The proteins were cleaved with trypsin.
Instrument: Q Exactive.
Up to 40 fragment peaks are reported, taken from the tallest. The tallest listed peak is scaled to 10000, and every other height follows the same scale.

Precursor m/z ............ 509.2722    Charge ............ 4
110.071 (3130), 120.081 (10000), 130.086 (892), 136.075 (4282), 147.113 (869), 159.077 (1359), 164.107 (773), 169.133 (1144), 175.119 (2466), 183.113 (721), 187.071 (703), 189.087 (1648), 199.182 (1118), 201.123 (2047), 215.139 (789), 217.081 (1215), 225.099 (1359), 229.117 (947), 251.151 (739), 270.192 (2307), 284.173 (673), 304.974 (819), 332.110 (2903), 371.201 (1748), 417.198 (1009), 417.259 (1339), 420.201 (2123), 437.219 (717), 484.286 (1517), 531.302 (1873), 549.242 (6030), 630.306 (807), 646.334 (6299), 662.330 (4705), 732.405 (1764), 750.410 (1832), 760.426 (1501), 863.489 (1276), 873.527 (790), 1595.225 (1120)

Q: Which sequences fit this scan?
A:
1. RLFNDASEDLLYLISHK (firm)

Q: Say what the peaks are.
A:
* 120.081 = Imm-F
* 646.334 = b5+
* 136.075 = Imm-Y
* 110.071 = Imm-H
* 332.110 = internal-SED
* 270.192 = b2+
* 201.123 = internal-IS
* 531.302 = b4+
* 371.201 = y3+
* 189.087 = internal-SE-CO
* 484.286 = y4+
* 760.426 = y6+
* 159.077 = internal-AS
* 225.099 = internal-SH
* 417.259 = b3+
* 217.081 = internal-SE
* 229.117 = internal-DL
* 130.086 = y1-NH3+
* 147.113 = y1+
* 873.527 = y7+
* 183.113 = internal-IS-H2O
* 187.071 = internal-DA
* 284.173 = y2+

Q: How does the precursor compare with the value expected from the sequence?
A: Calculated m/z: 509.2718; error: +0.7 ppm.